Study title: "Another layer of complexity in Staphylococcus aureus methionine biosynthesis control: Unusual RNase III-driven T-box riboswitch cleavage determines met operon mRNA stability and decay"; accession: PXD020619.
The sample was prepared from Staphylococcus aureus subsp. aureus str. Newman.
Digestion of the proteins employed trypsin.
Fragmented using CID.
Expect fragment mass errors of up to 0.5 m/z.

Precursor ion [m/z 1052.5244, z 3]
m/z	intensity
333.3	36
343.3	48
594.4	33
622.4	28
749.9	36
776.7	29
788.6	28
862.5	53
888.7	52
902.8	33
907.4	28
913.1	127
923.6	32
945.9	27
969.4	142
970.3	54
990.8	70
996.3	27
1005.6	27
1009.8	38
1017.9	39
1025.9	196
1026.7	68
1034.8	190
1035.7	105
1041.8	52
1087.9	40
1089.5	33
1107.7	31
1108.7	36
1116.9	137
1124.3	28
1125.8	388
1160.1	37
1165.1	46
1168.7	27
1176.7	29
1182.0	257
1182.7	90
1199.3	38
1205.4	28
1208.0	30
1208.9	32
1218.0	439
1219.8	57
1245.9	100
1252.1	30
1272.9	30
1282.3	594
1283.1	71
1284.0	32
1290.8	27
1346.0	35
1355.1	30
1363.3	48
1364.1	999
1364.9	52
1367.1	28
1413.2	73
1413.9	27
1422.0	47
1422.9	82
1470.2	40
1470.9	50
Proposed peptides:
1. TDDVYEAIQALITEQVIKDNFEEGTSVK 0.90
Modifications: none | Theoretical neutral mass: 3154.5558 Da | Matched intensity: 14% | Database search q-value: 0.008 | Source protein: Transcriptional regulator, GntR family protein (NWMN_1186, A0A0H3K8E7) | Position in protein: 43-70 | Taxon: Staphylococcus aureus | Precursor neutral mass: 3154.551 Da | Residues the ladder does not order: T1-Y5, E6-A7, I8-A10, I12-T25, S26-K28
Annotation: 333.3 (y3); 594.4 (b5); 969.4 (y17++); 1025.9 (y18++); 1107.7 (y10-H2O); 1108.7 (y10-NH3); 1182.0 (y21++); 1219.8 (b11)